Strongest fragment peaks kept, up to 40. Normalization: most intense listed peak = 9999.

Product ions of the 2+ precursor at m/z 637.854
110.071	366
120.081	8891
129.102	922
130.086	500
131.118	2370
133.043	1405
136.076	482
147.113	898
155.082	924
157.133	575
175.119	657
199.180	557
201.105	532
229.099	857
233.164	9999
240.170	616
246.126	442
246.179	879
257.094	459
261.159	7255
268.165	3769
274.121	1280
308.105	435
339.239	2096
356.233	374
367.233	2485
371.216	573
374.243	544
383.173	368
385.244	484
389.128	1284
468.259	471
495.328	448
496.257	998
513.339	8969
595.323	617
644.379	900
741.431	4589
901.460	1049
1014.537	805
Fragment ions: y1 +K = 147.11; y2 +V = 246.18; y5 +PGL = 513.34; y6 +M = 644.38; y7 +P = 741.43; y7++ = 371.22; y8 +C[Carbamidomethyl] = 901.46; y9 +L = 1014.54; b2 +FL = 261.16; b3 +L = 374.24; y1-H2O = 129.10; y1-NH3 = 130.09; b3-H2O = 356.23; a2 = 233.16; int PG = 155.08; int PM-CO = 201.11; int PM = 229.10; int LC[Carbamidomethyl]-CO = 246.13; int PGL = 268.17; int LC[Carbamidomethyl] = 274.12; int PGLV = 367.23; int PMPG = 383.17; int C[Carbamidomethyl]PM = 389.13; int PMPGL = 496.26; int PMPGLV = 595.32; Imm-F = 120.08; Imm-C(cam) = 133.04
Peptide: FLLC[Carbamidomethyl]PMPGLVK [99%]
Modifications: carbamidomethylation on C4
Calculated mass: 1273.6927 Da
Bonds covered: 7 of 10
Residues whose order the peaks leave open: F1-L2, P7-L9

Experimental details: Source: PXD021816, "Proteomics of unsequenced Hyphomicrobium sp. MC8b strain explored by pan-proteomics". Sample organism: Hyphomicrobium sp. MC8b. The sample: strain: MC8b; material: cells; medium: mineral minimal medium; time: exponential phase; genome: PRJEB40967. Digestion of the proteins employed trypsin. MS used: Q Exactive HF.